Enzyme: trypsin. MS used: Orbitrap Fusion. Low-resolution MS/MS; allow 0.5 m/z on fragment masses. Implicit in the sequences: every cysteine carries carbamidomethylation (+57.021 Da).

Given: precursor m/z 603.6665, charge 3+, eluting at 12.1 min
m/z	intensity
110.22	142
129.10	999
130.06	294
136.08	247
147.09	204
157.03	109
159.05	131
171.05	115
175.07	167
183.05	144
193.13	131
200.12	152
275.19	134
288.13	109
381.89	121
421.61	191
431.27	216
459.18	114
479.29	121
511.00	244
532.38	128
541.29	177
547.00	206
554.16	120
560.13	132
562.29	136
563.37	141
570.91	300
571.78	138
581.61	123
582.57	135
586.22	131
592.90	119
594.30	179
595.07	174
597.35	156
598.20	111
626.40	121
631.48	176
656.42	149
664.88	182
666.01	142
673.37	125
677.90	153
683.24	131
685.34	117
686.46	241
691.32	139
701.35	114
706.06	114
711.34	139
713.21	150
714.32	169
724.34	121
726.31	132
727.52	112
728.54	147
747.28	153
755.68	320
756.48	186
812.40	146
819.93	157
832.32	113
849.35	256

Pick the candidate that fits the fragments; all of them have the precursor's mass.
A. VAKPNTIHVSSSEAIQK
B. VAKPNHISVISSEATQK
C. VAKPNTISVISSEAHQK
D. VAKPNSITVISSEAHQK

A fits best.

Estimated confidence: 99%
Annotation:
immonium H	110.22
y_1-H2O	129.10
y_1	147.09
b_2	171.05
y_2	275.19
b_8²⁺	431.27
y_4	459.18
b_6-NH3	594.30
b_14²⁺	711.34
b_7	724.34
y_14²⁺	755.68
y_15²⁺	819.93
y_8	849.35